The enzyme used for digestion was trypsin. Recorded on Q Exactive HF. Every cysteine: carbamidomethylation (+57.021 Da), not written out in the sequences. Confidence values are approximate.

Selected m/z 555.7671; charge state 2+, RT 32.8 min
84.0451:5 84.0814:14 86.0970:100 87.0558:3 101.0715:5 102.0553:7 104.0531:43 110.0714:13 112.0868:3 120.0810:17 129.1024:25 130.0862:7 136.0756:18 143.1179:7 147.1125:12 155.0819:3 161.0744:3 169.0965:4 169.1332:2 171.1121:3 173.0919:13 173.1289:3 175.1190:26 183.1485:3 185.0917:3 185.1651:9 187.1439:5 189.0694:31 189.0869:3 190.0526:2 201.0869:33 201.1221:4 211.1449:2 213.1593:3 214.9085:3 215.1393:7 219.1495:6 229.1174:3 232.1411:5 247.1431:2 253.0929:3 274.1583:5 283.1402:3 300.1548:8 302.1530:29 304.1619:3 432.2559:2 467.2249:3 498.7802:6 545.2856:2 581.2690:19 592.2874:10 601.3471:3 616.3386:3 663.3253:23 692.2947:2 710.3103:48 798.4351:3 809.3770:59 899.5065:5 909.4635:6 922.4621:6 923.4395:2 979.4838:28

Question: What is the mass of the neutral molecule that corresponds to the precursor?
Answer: 1109.520 Da. Working: subtract the proton mass 1.00728 from the m/z, then multiply by 2.

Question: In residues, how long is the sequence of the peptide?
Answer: Number of residues: 9.

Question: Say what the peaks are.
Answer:
Imm-L/I	86.0970
y(6)	809.3770
y(5)	710.3103
Imm-M	104.0531
b(2)	189.0694
b(3)	302.1530
y(8)	979.4838
y(1)	175.1190
y(4)	581.2690
Imm-Y	136.0756
internal-IV-28	185.1651
internal-GI-28	143.1179
Imm-E	102.0553
y(7)	922.4621
Imm-E-18	84.0451
a(3)	274.1583
internal-VE-28	201.1221
internal-VE	229.1174
Imm-R-17	112.0868
internal-GI	171.1121
y(3)	467.2249
a(2)	161.0744
Imm-N	87.0558
internal-IV	213.1593
y(2)	304.1619
y(5)-18	692.2947

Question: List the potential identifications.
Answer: MGIVENYER
Conf.: confident

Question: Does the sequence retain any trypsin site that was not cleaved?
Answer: No, none.

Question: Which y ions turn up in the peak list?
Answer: y1, y2, y3, y4, y5, y6, y7 and y8.

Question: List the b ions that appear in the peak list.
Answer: b2 and b3.

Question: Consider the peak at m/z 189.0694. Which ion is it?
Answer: The peak at m/z 189.0694 belongs to b(2), i.e. the first 2 residues (MG), charge 1+.